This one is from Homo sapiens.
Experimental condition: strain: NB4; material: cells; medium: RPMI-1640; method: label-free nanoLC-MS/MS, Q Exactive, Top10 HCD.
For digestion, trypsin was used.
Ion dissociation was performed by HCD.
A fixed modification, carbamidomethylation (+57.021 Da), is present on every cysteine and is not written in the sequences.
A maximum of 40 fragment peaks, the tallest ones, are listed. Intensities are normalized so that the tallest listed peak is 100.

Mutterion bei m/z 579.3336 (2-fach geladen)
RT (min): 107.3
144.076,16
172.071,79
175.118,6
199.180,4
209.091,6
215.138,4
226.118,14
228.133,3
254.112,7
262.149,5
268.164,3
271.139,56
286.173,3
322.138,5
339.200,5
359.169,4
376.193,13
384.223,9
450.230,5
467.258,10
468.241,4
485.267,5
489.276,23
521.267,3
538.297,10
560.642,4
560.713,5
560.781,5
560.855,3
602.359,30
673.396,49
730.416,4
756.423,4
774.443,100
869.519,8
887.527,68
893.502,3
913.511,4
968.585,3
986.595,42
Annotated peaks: 175.118 (y1 +R) | 262.149 (y2 +S) | 376.193 (y3 +N) | 489.276 (y4 +L) | 602.359 (y5 +L) | 673.396 (y6 +A) | 774.443 (y7 +T) | 887.527 (y8 +L) | 986.595 (y9 +V) | 172.071 (b1 +[+43.0058]-Q) | 271.139 (b2 +V) | 384.223 (b3 +L) | 485.267 (b4 +T) | 359.169 (y3-NH3) | 869.519 (y8-H2O) | 968.585 (y9-H2O) | 254.112 (b2-NH3) | 467.258 (b4-H2O) | 468.241 (b4-NH3) | 538.297 (b5-H2O) | 144.076 (a1) | 215.138 (internal LT) | 228.133 (internal LN) | 268.164 (internal LTA-H2O) | 286.173 (internal LTA)
Interpretation: [+43.0058]-QVLTALLNSR (0.99)
Molecular formula: C49H88N16O16
Monoisotopic mass: 1156.6564 Da
Backbone bonds with an ion: 9 of 9
From protein: Histone-lysine N-methyltransferase 2A (KMT2A, Q03164)
Protein positions: 1646-1655
Protein's organism: Homo sapiens
Measured neutral mass: 1156.653 Da